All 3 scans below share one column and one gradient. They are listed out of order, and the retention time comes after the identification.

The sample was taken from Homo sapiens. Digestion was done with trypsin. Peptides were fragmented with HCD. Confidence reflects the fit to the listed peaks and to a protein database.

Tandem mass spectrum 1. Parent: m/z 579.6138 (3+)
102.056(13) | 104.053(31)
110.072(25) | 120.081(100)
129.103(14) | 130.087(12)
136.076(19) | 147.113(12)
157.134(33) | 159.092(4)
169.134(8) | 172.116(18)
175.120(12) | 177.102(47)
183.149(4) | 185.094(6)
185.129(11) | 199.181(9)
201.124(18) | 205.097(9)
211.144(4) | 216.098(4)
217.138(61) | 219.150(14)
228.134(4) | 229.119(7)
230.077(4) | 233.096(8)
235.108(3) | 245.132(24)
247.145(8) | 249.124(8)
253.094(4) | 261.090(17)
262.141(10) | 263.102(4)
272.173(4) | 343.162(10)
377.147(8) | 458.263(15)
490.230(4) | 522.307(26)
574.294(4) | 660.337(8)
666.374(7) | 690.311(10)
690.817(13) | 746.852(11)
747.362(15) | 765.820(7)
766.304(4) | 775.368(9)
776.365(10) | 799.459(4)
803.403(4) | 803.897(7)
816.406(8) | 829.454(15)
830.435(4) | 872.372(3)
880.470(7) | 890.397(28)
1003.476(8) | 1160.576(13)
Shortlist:
* MLLNDFLN(deam)DQNRDK | 0.98
Peaks accounted for: imm(F) 120.081 | a2 217.138 | imm(M) 104.053 | y7 890.397 | b2 245.132 | y1-H2O 129.103 | y11++ M+1 690.817 | y1 147.113 | y1-NH3 130.087 | y12++ 746.852 | internal-LND 343.162 | y2 262.141 | y11++ 690.311 | y6 775.368 | internal-NDF 377.147 | y5 660.337 | y8 1003.476 | y13++ M+1 803.897 | y13++ 803.403 | internal-LNDF 490.230 | y7-H2O 872.372
Elution time: 124.1 minutes

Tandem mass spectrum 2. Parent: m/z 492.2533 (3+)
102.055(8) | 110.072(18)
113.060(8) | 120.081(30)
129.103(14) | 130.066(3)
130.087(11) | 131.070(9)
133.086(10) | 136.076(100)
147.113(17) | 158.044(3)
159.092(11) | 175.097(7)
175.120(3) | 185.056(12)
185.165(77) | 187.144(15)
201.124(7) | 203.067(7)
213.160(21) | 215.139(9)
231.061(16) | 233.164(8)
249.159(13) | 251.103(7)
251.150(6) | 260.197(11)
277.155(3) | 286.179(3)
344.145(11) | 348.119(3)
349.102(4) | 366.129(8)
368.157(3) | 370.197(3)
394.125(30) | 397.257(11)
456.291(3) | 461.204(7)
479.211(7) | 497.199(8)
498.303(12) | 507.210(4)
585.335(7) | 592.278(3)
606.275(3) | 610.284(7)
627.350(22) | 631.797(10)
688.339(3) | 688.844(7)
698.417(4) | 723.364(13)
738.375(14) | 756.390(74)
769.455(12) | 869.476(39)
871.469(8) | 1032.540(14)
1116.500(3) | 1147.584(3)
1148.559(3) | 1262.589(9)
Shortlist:
* VLN(deam)DYLEETHLK | 0.99
Peaks accounted for: imm(Y) 136.076 | a2 185.165 | y6 756.390 | y7 869.476 | internal-N(deam)DY 394.125 | y5 627.350 | b2 213.160 | imm(H) 110.072 | y1 147.113 | internal-N(deam)D 231.061 | y6-H2O 738.375 | y8 1032.540 | y1-H2O 129.103 | internal-YL-CO 249.159 | y4 498.303 | y2 260.197 | y1-NH3 130.087 | y3 397.257 | internal-LN(deam)D 344.145 | y10++ 631.797 | y10 1262.589 | imm(E) 102.055 | internal-EETH 497.199 | internal-N(deam)D-CO 203.067 | internal-HL 251.150 | internal-LN(deam)DY 507.210 | y11++ 688.339 | b5 606.275 | internal-YL 277.155 | internal-ETH 368.157
Elution time: 90.6 minutes

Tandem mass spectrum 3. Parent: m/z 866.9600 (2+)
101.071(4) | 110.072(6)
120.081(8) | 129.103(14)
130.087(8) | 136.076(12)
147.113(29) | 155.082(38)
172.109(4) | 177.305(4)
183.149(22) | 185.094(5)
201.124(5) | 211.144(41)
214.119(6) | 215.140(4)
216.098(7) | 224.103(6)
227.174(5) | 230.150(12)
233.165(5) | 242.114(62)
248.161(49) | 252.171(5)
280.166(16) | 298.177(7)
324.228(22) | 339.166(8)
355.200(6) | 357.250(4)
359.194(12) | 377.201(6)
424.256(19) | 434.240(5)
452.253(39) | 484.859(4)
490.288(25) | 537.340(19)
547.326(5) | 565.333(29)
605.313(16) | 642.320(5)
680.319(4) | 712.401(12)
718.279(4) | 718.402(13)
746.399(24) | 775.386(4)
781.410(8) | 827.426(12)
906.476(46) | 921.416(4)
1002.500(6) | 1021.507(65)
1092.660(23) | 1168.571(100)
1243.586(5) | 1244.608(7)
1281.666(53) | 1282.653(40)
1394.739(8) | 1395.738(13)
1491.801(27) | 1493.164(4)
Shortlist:
* PGSPLLFDSTLDLETK | 0.90
Peaks accounted for: y10 1168.571 | y9 1021.507 | b3 242.114 | y11 1281.666 | y2 248.161 | y8 906.476 | internal-PL 211.144 | b5 452.253 | b2 155.082 | b6 565.333 | y1 147.113 | y13 1491.801 | y4 490.288 | y13++ 746.399 | internal-PL-CO 183.149 | internal-PLL 324.228 | a6 537.340 | a5 424.256 | internal-SPL-H2O 280.166 | y5 605.313 | y1-H2O 129.103 | y12 M+1 1395.738 | y6 718.402 | y3-H2O 359.194 | b8 827.426 | b7 712.401 | y2-H2O 230.150 | y1-NH3 130.087 | y14-NH3++ 781.410 | y12 1394.739 | b4 339.166 | imm(F) 120.081 | internal-SPL 298.177 | a3 214.119 | internal-GSPL 355.200 | b3-H2O 224.103 | y3 377.201 | b5-H2O 434.240 | internal-LL 227.174 | b6-H2O 547.326 | internal-SP 185.094 | internal-TL 215.140
Elution time: 161.9 minutes